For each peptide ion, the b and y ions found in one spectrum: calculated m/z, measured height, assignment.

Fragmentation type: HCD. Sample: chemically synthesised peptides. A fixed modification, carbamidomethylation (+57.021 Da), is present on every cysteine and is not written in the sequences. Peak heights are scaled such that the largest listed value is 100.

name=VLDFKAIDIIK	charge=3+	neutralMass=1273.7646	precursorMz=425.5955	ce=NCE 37
147.113;100 = y1
213.160;17 = b2
260.197;59 = y2
328.187;8 = b3
373.281;25 = y3
400.766;17 = y7 2+
474.300;8 = y8 2+
488.308;31 = y4
531.813;4 = y9 2+
601.392;25 = y5
672.429;85 = y6
800.524;29 = y7
947.592;5 = y8
1062.619;4 = y9

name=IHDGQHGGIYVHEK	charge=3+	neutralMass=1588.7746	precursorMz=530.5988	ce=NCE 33
147.113;16 = y1
251.150;65 = b2
276.155;27 = y2
344.662;16 = b6 2+
366.177;12 = b3
373.172;14 = b7 2+
401.683;27 = b8 2+
413.214;39 = y3
451.740;6 = y8 2+
458.225;12 = b9 2+
512.283;14 = y4
520.270;33 = y9 2+
539.757;18 = b10 2+
551.257;18 = b5
589.291;10 = b11 2+
612.810;24 = y11 2+
657.821;6 = b12 2+
670.323;100 = y12 2+
675.346;29 = y5
688.316;4 = b6
722.342;4 = b13 2+
738.853;41 = y13 2+
788.430;6 = y6
802.359;6 = b8
845.452;20 = y7
902.473;49 = y8
915.443;4 = b9
1039.532;6 = y9
1078.506;6 = b10
1177.575;10 = b11

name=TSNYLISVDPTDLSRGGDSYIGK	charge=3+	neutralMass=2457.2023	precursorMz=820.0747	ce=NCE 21
189.087;2 = b2
204.134;1 = y2
303.130;6 = b3
466.193;14 = b4
567.314;2 = y5
579.277;20 = b5
692.361;15 = b6
733.368;18 = y14 2+
779.393;3 = b7
790.881;31 = y15 2+
840.415;23 = y16 2+
878.462;2 = b8
883.931;100 = y17 2+
940.473;81 = y18 2+
997.015;40 = y19 2+
1078.547;10 = y20 2+
1135.569;4 = y21 2+

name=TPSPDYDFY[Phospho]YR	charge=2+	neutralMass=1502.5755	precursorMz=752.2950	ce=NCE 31
175.119;52 = y1
199.108;63 = b2
286.140;28 = b3
581.212;10 = y3
609.729;95 = y8 2+
653.245;15 = y9 2+
728.280;56 = y4
843.307;39 = y5
1006.371;69 = y6
1121.398;50 = y7
1218.450;100 = y8
1305.482;42 = y9